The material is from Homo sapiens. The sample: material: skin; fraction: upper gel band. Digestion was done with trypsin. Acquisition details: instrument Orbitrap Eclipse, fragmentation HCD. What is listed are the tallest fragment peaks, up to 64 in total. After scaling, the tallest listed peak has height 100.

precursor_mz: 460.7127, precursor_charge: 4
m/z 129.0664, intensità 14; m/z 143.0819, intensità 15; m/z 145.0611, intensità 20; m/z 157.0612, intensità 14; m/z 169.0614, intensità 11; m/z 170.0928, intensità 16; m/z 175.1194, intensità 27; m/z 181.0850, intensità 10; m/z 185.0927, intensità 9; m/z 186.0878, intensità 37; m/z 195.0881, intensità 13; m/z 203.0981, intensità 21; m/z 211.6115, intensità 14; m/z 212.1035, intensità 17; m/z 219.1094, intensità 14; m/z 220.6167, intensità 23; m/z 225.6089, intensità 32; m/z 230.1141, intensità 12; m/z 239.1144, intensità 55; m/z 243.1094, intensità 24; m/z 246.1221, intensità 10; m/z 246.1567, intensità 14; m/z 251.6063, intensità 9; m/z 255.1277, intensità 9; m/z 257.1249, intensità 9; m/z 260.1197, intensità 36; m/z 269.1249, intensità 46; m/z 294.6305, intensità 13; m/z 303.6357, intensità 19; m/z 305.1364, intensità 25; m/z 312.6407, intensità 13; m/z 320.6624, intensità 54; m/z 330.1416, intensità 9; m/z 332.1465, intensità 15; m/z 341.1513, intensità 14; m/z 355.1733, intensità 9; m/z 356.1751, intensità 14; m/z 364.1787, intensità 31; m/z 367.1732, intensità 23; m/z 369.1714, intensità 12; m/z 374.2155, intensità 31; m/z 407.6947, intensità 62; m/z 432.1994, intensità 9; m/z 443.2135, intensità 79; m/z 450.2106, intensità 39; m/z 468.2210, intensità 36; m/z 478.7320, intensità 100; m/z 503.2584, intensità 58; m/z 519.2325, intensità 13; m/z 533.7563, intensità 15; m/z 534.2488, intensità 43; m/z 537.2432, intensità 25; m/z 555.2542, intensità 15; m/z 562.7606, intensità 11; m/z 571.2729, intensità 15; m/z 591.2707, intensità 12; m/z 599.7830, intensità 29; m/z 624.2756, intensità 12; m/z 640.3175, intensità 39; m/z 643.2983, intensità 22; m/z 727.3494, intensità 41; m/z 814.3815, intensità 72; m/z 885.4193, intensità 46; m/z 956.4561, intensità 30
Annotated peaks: y1 +R (175.1194), y2 +A (246.1567), y3 +Q (374.2155), y4 +E (503.2584), y5 +H (640.3175), y5^2+ (320.6624), y6 +S (727.3494), y6^2+ (364.1787), y7 +S (814.3815), y7^2+ (407.6947), y8 +A (885.4193), y8^2+ (443.2135), y9 +A (956.4561), y9^2+ (478.7320), y11^2+ +GQ (571.2729), y12^2+ +G (599.7830), y13^2+ +S (643.2983), y15^4+ +TS (369.1714), b2 +HT (239.1144), b3 +Q (367.1732), b4 +T (468.2210), b5 +S (555.2542), y6-H2O^2+ (355.1733), y10-H2O^2+ (533.7563), y10-NH3^2+ (534.2488), y11-NH3^2+ (562.7606), y12-NH3^2+ (591.2707), b4-H2O (450.2106), b4-H2O^2+ (225.6089), b5-H2O (537.2432), b5-H2O^2+ (269.1249), b6-H2O (624.2756), b6-H2O^2+ (312.6407), b7-H2O^2+ (341.1513), int. AA (143.0819), int. SG (145.0611), int. GQ (186.0878), int. TQ-H2O (212.1035), int. TQ (230.1141), int. GGQ (243.1094), int. GQA (257.1249), int. SGGQ (330.1416)
Candidates: {"HTQTSSGGQAASSHEQAR": "99%"}
Elemental formula: C71H114N28O30 | Calculated mass: 1838.8256 Da | Matched intensity: 80% | Source protein: Filaggrin (FLG, P20930) | Order not fixed by the main ion series: H1-T2, G8-Q9